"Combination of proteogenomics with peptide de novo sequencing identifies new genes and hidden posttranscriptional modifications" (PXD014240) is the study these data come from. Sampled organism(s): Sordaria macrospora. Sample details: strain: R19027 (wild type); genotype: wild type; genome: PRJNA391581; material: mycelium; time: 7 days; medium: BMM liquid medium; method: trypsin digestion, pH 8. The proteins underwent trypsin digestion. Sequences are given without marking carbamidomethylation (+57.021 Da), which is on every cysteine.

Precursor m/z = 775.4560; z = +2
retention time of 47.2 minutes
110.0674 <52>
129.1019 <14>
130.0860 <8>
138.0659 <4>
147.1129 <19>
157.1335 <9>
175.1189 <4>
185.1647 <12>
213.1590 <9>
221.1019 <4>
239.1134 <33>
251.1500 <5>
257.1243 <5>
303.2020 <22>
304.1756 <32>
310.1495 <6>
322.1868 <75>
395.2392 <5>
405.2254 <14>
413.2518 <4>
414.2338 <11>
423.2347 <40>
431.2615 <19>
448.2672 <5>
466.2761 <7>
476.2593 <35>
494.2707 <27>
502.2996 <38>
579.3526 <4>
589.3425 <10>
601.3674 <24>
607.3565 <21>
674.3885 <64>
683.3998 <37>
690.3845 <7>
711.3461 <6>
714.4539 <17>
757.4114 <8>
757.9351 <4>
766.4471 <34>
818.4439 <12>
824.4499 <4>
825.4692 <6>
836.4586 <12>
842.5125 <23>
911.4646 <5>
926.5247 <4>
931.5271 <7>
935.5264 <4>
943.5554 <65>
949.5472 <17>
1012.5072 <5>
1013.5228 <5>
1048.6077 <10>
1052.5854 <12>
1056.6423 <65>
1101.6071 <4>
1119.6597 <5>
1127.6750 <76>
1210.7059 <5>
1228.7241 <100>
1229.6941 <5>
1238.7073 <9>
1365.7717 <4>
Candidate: ALHTALTQIVAQGVK
P(correct): 99%
Elemental formula: C69H120N20O20
Monoisotopic mass: 1548.8988 Da
Cleavages seen: 12 of 14
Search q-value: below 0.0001
Taxon: Sordaria macrospora
Observed mass: 1548.897 Da
Marked peaks: {"y1+": 147.1129, "y3+": 303.2020, "y4+": 431.2615, "y5+": 502.2996, "y6+": 601.3674, "y7+": 714.4539, "y8+": 842.5125, "y9+": 943.5554, "y10+": 1056.6423, "y11+": 1127.6750, "y12+": 1228.7241, "y13+": 1365.7717, "y13++": 683.3998, "b3+": 322.1868, "b4+": 423.2347, "b5+": 494.2707, "b6+": 607.3565, "b8+": 836.4586, "b9+": 949.5472, "b10+": 1048.6077, "b11+": 1119.6597, "y1-H2O+": 129.1019, "y1-NH3+": 130.0860, "y4-NH3+": 414.2338, "y8-NH3++": 413.2518, "y9-NH3+": 926.5247, "y12-H2O+": 1210.7059, "y13-H2O++": 674.3885, "b3-H2O+": 304.1756, "b4-H2O+": 405.2254, "b5-H2O+": 476.2593, "b6-H2O+": 589.3425, "b7-H2O+": 690.3845, "b8-H2O+": 818.4439, "b9-H2O+": 931.5271, "b9-H2O++": 466.2761, "b12-H2O+": 1229.6941, "a2+": 157.1335, "a4+": 395.2392, "parent-H2O++": 766.4471, "int. IV-CO": 185.1647, "int. IV": 213.1590, "int. HT-H2O": 221.1019, "int. HT": 239.1134, "int. LH": 251.1500, "int. AQG": 257.1243, "int. HTA": 310.1495}